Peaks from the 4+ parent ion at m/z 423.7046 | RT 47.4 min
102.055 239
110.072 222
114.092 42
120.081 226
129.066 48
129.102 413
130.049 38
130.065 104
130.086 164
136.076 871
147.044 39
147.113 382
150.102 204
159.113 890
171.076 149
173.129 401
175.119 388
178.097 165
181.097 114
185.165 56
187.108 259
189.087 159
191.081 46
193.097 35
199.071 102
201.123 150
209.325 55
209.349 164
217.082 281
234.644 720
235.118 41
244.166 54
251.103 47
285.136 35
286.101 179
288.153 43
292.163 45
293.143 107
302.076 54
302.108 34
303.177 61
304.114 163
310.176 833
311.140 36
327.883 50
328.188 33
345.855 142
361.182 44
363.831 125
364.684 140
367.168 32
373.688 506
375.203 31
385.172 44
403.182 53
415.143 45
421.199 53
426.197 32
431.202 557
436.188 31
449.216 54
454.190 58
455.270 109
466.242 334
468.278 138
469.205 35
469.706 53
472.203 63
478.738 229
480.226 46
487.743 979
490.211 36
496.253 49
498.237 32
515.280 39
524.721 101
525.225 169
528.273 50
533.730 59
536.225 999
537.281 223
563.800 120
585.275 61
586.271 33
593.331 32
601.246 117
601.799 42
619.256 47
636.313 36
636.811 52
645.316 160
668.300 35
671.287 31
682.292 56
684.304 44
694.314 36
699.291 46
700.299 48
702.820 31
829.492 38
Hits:
1. SVTDSEVLDYDHRR (confidence 99%)
Calculated mass: 1690.7911 Da | Precursor mass error: -1.1 ppm | Explained intensity: 55% | Backbone bonds with an ion: 10 of 13 | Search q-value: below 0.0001 | From protein: Pleckstrin homology domain-containing protein 1 (PH1, Q9ST43) | Stretches of unproven order: S1-V2, Y10-D11, H12-R13
What each peak is: 102.06 = imm. E, 110.07 = imm. H, 136.08 = imm. Y, 159.11 = a2+, 173.13 = VT-CO internal, 175.12 = y1+, 187.11 = b2+, 189.09 = TD-CO internal, 199.07 = TD-H2O internal, 201.12 = VT internal, 217.08 = TD internal, 234.64 = y3++, 286.10 = TDS-H2O internal, 288.15 = b3+, 304.11 = TDS internal, 328.19 = VLD internal, 364.68 = y5-H2O++, 373.69 = y5++, 385.17 = b4-H2O+, 403.18 = b4+, 431.20 = y6++, 468.28 = y3+, 472.20 = b5-H2O+, 478.74 = y7-H2O++, 487.74 = y7++, 490.21 = b5+, 528.27 = y8-H2O++, 537.28 = y8++, 601.25 = b6-H2O+, 601.80 = y9++, 619.26 = b6+, 636.31 = y10-H2O++, 636.81 = y10-H2O++ M+1, 645.32 = y10++, 694.31 = y11-NH3++, 702.82 = y11++

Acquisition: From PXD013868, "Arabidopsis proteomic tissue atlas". Source organism: Arabidopsis thaliana. The sample: strain: Columbia-0; genotype: wild type. The protease used was trypsin. Measured on Q Exactive HF (HCD).